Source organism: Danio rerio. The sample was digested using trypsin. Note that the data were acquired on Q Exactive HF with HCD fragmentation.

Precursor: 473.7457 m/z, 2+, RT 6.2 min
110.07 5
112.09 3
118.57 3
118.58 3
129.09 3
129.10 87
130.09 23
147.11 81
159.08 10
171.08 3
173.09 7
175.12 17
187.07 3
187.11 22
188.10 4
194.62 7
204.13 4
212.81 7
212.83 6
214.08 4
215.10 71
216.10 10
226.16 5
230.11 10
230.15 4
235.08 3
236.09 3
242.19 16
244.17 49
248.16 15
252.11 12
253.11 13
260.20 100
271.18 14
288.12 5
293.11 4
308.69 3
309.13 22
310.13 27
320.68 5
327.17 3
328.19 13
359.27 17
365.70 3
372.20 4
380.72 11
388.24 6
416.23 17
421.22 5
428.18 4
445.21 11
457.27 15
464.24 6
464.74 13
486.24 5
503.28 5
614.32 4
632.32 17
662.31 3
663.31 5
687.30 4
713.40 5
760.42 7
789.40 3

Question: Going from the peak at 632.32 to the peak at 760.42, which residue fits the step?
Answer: Spacing 128.10 -> lysine (K), residue mass 128.09.

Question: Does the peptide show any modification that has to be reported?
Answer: None.

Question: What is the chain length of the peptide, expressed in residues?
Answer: Length: 8 residues.

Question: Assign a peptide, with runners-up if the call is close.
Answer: DAKEENIK (0.98)

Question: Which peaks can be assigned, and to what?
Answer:
mz,ion
129.10,y1-H2O
130.09,y1-NH3
147.11,y1
159.08,a2
187.07,b2
242.19,y2-H2O
260.20,y2
372.20,y6-NH3^2
380.72,y6^2
416.23,y7^2
464.74,p-H2O^2
503.28,y4
614.32,y5-H2O
632.32,y5
687.30,b6
760.42,y6

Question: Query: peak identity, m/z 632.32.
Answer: m/z 632.32 = y5; the last 5 residues (EENIK), charge 1+.

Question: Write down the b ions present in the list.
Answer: b2 and b6.

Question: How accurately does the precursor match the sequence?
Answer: The theoretical value, m/z 473.7456, yields a relative error of +0.1 ppm.